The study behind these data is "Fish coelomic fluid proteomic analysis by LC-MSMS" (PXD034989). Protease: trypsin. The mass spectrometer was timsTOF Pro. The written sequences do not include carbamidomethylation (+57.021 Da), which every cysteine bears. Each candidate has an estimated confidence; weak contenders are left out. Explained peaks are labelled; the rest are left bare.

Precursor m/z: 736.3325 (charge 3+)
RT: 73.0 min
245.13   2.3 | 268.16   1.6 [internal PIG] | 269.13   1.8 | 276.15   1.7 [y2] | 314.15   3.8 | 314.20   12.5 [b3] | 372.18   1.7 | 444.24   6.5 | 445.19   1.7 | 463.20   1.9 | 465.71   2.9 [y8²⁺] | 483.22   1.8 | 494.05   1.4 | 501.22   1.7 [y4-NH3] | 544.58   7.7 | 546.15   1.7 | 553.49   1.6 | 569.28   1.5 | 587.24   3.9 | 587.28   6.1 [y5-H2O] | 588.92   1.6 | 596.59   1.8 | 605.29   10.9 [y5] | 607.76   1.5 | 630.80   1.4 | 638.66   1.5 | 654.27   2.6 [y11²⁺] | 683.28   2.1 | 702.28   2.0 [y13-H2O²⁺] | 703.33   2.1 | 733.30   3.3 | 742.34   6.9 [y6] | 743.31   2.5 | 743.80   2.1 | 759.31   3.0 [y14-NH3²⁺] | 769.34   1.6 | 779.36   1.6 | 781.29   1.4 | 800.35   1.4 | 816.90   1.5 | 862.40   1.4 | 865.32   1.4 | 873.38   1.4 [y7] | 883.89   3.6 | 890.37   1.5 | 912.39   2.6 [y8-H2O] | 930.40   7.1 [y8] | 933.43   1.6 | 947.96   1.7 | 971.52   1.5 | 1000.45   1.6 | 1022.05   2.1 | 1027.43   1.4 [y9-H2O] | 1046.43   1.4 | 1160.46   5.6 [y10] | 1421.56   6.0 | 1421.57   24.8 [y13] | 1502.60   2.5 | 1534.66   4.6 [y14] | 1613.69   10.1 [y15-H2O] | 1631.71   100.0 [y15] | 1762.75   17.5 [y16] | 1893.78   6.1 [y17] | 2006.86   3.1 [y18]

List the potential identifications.
1) SIIMMPIGGFDDGMHSQNEK	99%